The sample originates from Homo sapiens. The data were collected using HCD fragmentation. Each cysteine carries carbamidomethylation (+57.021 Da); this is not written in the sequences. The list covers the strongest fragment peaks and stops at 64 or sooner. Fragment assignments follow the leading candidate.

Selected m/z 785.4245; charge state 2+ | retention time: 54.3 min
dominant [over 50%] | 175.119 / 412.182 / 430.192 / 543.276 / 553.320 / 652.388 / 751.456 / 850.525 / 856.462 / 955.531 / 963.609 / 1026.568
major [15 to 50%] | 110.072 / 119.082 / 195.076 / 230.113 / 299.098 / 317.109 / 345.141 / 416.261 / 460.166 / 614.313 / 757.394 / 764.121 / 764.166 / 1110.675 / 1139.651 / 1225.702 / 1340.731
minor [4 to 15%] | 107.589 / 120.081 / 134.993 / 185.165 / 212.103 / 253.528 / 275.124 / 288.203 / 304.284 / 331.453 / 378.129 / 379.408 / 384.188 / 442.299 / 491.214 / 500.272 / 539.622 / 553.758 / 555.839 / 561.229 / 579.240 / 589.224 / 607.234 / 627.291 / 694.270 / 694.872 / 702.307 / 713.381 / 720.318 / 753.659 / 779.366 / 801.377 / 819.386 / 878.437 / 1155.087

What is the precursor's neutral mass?
Multiplying (m/z − 1.00728) by 2 gives a neutral mass of 1568.834 Da.

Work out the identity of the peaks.
110.072  imm. H
120.081  imm. F
175.119  y1
212.103  b2-H2O
230.113  b2
288.203  y2
345.141  b3
378.129  int DDF
416.261  y3
460.166  b4
491.214  int DDFL
553.320  y4
555.839  y9^2
579.240  a5
589.224  b5-H2O
607.234  b5
652.388  y5
702.307  b6-H2O
720.318  b6
751.456  y6
801.377  b7-H2O
819.386  b7
850.525  y7
963.609  y8
1110.675  y9
1225.702  y10
1340.731  y11

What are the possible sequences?
1. TQDDFLVVVHQIR (prob. 99%)

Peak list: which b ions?
b2, b3, b4, b5, b6 and b7.

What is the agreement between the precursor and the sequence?
By calculation the m/z is 785.4228, which means an error of +2.1 ppm.

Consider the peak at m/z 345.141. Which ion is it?
Ion: b3. m/z: 345.141. Corresponds to the first 3 residues (TQD), charge 1+.

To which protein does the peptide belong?
Pre-mRNA cleavage complex 2 protein Pcf11 (PCF11, O94913), residues 678 to 690.